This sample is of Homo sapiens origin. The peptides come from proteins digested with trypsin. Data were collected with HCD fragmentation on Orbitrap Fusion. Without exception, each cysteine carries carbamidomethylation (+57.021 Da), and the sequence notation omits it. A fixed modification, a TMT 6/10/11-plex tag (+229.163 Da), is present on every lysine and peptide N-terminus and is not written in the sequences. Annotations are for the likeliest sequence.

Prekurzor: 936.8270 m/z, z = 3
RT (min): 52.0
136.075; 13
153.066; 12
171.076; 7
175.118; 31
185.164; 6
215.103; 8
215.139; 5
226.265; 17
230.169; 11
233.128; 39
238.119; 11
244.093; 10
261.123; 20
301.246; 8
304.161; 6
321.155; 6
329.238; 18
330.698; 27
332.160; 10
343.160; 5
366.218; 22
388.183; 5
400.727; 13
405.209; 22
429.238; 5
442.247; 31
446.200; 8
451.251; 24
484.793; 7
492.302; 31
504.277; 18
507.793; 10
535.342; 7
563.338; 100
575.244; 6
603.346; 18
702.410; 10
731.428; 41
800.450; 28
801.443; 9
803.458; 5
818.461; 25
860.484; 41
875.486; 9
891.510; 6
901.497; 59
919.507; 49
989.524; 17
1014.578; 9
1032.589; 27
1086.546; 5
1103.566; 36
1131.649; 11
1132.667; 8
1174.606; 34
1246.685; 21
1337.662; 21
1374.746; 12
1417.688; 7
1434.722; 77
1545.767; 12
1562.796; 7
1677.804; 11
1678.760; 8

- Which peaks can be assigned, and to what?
    175.118 y1
  304.161 y2
  405.209 y3
  504.277 y4
  603.346 y5
  702.410 y6
  803.458 y7
  860.484 y8
  989.524 y9
  1103.566 y10
  1174.606 y11
  1337.662 y12
  1434.722 y13
  1677.804 y15
  329.238 b1
  492.302 b2
  563.338 b3
  731.428 b5
  818.461 b6
  919.507 b7
  1032.589 b8
  1246.685 b10
  1374.746 b11
  388.183 y3-NH3
  1086.546 y10-NH3
  1417.688 y13-NH3
  1545.767 y14-NH3
  800.450 b6-H2O
  901.497 b7-H2O
  1014.578 b8-H2O
  301.246 a1
  535.342 a3
  891.510 a7
  215.103 internal VD
  215.139 internal TL
  233.128 internal PY-CO
  244.093 internal DQ
  261.123 internal PY
  332.160 internal YAP
  343.160 internal VDQ
  446.200 internal PYAN
  575.244 internal PYANE
  136.075 Y immonium
  230.169 tag ion

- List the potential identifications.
  VYAPASTLVDQPYANEGTVVVTER
Match probability: 0.99
Runners-up: nothing close

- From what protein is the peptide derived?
  Desmoglein-2 (DSG2, Q14126), residues 967 to 990.

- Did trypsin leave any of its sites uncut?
  Count: 0.